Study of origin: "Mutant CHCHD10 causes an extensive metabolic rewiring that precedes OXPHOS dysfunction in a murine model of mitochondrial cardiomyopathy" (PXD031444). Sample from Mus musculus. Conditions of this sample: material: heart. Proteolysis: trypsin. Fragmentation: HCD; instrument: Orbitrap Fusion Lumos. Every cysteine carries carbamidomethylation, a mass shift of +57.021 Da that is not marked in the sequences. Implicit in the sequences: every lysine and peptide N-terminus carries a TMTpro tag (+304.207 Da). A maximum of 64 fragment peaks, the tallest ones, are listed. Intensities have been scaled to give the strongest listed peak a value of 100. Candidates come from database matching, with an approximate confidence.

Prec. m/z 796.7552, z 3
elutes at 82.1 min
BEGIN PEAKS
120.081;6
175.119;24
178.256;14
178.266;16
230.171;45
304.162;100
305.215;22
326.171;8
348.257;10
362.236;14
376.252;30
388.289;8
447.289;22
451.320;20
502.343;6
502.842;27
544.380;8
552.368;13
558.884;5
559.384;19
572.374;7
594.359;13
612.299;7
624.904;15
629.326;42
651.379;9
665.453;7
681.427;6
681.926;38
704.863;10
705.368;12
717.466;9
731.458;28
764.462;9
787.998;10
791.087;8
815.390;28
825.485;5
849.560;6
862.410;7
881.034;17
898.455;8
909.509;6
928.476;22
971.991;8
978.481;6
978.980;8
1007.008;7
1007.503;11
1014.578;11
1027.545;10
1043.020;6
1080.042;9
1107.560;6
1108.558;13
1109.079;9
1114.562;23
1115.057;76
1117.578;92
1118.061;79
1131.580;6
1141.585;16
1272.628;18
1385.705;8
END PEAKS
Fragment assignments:
imm. F 120.081
intact tag 305.215
a1 348.257
b1 376.252
b2 447.289
y1 451.320
y2 552.368
b3 594.359
b4 651.379
y3 665.453
b5 764.462
p-NH3+++ 791.087
y4 825.485
y16++ 1007.008
y16++ iso1 1007.503
Call: AAFGLSEAGFNTACLTK with a sodium ion in place of a proton (+21.982 Da); the site is not settled
Estimated probability: 0.40
Other possibilities: anything else (confidence 0.60)